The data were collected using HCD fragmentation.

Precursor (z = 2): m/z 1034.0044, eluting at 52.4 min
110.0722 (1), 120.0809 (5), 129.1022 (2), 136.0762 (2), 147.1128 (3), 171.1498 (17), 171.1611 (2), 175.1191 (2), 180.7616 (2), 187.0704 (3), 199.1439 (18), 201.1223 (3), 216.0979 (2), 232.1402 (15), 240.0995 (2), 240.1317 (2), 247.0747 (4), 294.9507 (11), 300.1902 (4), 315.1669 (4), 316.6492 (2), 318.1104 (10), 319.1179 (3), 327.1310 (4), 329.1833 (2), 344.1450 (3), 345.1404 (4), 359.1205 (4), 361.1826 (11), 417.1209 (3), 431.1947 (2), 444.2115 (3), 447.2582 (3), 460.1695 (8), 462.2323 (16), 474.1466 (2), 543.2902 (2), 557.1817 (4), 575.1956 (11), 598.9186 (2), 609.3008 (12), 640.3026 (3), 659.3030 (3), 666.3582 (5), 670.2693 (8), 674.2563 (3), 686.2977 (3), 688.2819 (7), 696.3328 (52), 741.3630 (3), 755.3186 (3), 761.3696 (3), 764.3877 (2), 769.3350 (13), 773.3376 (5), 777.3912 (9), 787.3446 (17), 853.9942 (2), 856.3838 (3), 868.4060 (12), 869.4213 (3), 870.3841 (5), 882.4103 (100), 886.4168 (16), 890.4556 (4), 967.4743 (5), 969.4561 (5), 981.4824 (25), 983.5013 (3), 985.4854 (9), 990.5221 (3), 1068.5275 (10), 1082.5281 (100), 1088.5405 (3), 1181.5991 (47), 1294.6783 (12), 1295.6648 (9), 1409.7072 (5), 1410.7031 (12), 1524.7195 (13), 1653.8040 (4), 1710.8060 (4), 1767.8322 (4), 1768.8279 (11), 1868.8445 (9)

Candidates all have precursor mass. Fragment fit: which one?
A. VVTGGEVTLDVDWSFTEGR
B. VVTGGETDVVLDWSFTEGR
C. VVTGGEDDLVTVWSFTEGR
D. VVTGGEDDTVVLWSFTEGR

The peptide is VVTGGEDDLVTVWSFTEGR (C). Series b and y, matched ions: 14 for A, 14 for B, 21 for C and 17 for D.

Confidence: near certain
Annotated peaks:
120.0809 → F immonium
171.1498 → a2
175.1191 → y1
187.0704 → int(GE)
199.1439 → b2
201.1223 → int(VT)
216.0979 → int(TGG)
232.1402 → y2
300.1902 → b3
315.1669 → int(VTGG)
344.1450 → int(DDL)
345.1404 → int(TGGE)
359.1205 → int(GGED)
361.1826 → y3
462.2323 → y4
609.3008 → y5
640.3026 → b7-18
696.3328 → y6
755.3186 → b8-18
773.3376 → b8
868.4060 → b9-18
882.4103 → y7
886.4168 → b9
967.4743 → b10-18
981.4824 → y8
985.4854 → b10
1068.5275 → b11-18
1082.5281 → y9
1181.5991 → y10
1294.6783 → y11
1409.7072 → y12
1524.7195 → y13
1710.8060 → y15
1767.8322 → y16
1868.8445 → y17